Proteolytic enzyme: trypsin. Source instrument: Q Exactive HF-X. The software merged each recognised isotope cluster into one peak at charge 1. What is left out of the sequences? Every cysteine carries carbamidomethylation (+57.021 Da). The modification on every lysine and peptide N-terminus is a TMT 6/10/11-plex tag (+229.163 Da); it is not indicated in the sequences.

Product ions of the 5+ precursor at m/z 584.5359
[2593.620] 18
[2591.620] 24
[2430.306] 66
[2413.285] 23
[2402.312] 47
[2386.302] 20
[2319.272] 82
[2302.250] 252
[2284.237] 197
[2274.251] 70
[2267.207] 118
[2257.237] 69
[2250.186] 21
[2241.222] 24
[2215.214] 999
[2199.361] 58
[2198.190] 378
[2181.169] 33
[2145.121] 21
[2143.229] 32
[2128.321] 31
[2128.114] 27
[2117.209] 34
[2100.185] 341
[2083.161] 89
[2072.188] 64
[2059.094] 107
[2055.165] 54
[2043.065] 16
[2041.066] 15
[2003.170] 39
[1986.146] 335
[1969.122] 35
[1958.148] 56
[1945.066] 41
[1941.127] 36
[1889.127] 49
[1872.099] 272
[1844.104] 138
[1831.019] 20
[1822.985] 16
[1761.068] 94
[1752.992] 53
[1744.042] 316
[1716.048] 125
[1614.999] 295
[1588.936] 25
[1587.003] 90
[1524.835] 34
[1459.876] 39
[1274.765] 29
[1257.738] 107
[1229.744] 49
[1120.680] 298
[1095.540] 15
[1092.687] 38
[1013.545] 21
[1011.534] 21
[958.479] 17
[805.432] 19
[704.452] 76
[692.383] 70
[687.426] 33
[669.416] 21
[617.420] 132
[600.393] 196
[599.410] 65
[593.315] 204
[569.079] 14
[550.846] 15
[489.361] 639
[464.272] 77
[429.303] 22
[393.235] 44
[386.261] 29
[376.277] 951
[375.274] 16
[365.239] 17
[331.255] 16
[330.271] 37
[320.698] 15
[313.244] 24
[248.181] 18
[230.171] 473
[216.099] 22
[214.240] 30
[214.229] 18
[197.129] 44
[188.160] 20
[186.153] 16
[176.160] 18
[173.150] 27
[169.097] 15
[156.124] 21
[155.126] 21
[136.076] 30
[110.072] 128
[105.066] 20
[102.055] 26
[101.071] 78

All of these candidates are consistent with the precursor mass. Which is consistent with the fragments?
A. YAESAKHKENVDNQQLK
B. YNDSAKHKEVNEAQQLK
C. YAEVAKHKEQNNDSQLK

Result: C, YAEVAKHKEQNNDSQLK.

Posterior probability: 99%
Peak identities:
| m/z | ion |
|---|---|
| 2215.214 | b13 |
| 376.277 | y1 |
| 489.361 | y2 |
| 230.171 | cleaved tag |
| 2198.190 | b13-NH3 |
| 2100.185 | b12 |
| 1986.146 | b11 |
| 1744.042 | b9 |
| 1120.680 | b6 |
| 1614.999 | b8 |
| 1872.099 | b10 |
| 2302.250 | b14 |
| 593.315 | b3 |
| 2284.237 | b14-H2O |
| 600.393 | y3-NH3 |
| 1844.104 | a10 |
| 617.420 | y3 |
| 110.072 | imm(H) |
| 1716.048 | a9 |
| 1257.738 | b7 |
| 1587.003 | a8 |
| 2083.161 | b12-NH3 |
| 101.071 | imm(Q) |
| 464.272 | b2 |
| 704.452 | y4 |
| 2274.251 | a14 |
| 692.383 | b4 |
| 2430.306 | b15 |
| 599.410 | y3-H2O |
| 2072.188 | a12 |
| 1958.148 | a11 |
| 1229.744 | a7 |
| 2402.312 | a15 |
| 393.235 | b1 |
| 1092.687 | a6 |
| 1969.122 | b11-NH3 |
| 687.426 | y4-NH3 |
| 136.076 | imm(Y) |
| 102.055 | imm(E) |
| 2413.285 | b15-NH3 |
| 429.303 | internal AK |
| 216.099 | internal SQ |
| 365.239 | a1 |